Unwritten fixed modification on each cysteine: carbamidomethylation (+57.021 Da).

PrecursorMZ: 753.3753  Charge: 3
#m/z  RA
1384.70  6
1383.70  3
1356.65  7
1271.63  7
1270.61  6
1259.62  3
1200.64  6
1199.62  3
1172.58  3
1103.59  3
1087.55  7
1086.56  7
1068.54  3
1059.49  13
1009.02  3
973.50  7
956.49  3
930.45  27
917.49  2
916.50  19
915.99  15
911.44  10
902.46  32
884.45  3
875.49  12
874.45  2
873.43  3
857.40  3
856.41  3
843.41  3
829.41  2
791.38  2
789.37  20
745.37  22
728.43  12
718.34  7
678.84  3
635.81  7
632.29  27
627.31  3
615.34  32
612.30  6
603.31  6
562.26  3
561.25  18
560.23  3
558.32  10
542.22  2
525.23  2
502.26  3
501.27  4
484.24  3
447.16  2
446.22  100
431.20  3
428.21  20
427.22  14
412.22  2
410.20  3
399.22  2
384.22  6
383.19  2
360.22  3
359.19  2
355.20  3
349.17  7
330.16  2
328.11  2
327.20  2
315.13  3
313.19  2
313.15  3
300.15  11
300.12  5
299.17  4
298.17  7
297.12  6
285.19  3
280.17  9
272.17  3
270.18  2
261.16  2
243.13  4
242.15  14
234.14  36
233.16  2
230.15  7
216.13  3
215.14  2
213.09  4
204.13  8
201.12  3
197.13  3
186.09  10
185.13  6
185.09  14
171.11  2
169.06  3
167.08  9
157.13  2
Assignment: TKEMLDALPSLEGQLADPDSK [confident]
Monoisotopic mass: 2257.1148 Da | Error: -4.7 ppm | Explained intensity: 68% | Bonds covered: 17 of 20 | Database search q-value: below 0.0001 | Precursor neutral mass: 2257.104 Da | Stretches of unproven order: T1-K2, M4-L5, S20-K21
Fragment annotation:
internal AL-28	157.13
internal PS-18	167.08
internal PS	185.09
internal AL	185.13
internal GQ	186.09
internal SL	201.12
internal DP	213.09
internal LE-28	215.14
y2-18	216.13
b2	230.15
y2	234.14
internal QL	242.15
internal LE	243.13
internal LPS-18	280.17
internal EGQ-18	297.12
internal LPS	298.17
internal GQL	299.17
internal PDS	300.12
internal LDA	300.15
internal QLA	313.19
internal EGQ	315.13
internal DPD	328.11
internal SLE	330.16
y3	349.17
b3	359.19
internal PSLE	427.22
y4-18	428.21
internal MLDA	431.20
y4	446.22
internal PSLEG	484.24
internal KEML	502.26
y5	561.25
b5	603.31
internal PSLEGQ	612.30
y6	632.29
y13^2	678.84
b6	718.34
y7	745.37
b7	789.37
y8-17	856.41
y8	873.43
b8-18	884.45
b8	902.46
y9	930.45
y10	1059.49
b10-18	1068.54
b10	1086.56
b10+i	1087.55
y11	1172.58
b11	1199.62
y12	1259.62
y13	1356.65

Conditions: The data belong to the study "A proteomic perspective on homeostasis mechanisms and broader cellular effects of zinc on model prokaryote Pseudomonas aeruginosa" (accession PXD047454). The origin of the sample is Pseudomonas aeruginosa PAO1. Experimental condition: material: cells; medium: M9 minimal medium; time: 16 h (mid-log phase). The proteins underwent trypsin digestion. Data acquired on Q Exactive.